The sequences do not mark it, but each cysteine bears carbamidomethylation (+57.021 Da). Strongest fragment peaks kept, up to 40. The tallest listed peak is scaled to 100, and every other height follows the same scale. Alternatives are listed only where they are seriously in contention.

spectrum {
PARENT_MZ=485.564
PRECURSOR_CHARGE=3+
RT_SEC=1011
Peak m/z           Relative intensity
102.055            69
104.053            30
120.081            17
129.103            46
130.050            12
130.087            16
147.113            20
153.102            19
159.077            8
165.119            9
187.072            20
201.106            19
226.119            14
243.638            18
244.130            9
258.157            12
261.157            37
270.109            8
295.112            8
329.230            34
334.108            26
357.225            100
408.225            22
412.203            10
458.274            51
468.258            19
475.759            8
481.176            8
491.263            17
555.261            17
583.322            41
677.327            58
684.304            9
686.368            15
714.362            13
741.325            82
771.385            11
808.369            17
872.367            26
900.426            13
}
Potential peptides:
  RTVEPMGEM(+15.99)FNK - firm
Modifications: oxidation on M9 | Molecular formula: C61H99N17O20S2 | Share of listed intensity explained: 85% | Bonds covered: 10 of 11 | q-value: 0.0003 | Protein match: Apolipoprotein A-IV (Apoa4, P06728) | Protein's organism: Mus musculus | Order taken from the database: R1-T2
Annotation:
- 147.11: y1
- 261.16: y2
- 408.23: y3
- 555.26: y4
- 684.30: y5
- 741.33: y6
- 872.37: y7
- 258.16: b2
- 357.23: b3
- 243.64: b4²⁺
- 583.32: b5
- 714.36: b6
- 771.39: b7
- 900.43: b8
- 129.10: y1-H2O
- 130.09: y1-NH3
- 244.13: y2-NH3
- 491.26: y4-CH4SO
- 677.33: y6-CH4SO
- 808.37: y7-CH4SO
- 468.26: b4-H2O
- 329.23: a3
- 686.37: a6
- 159.08: int. GE-CO
- 187.07: int. GE
- 295.11: int. M(+15.99)F
- 334.11: int. GEM(+15.99)
- 481.18: int. GEM(+15.99)F
- 102.06: immonium E
- 104.05: immonium M
- 120.08: immonium F

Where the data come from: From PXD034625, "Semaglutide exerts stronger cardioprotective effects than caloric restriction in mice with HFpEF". Sample from Mus musculus. The protein sample was treated with trypsin for digestion. Spectra were acquired by HCD fragmentation.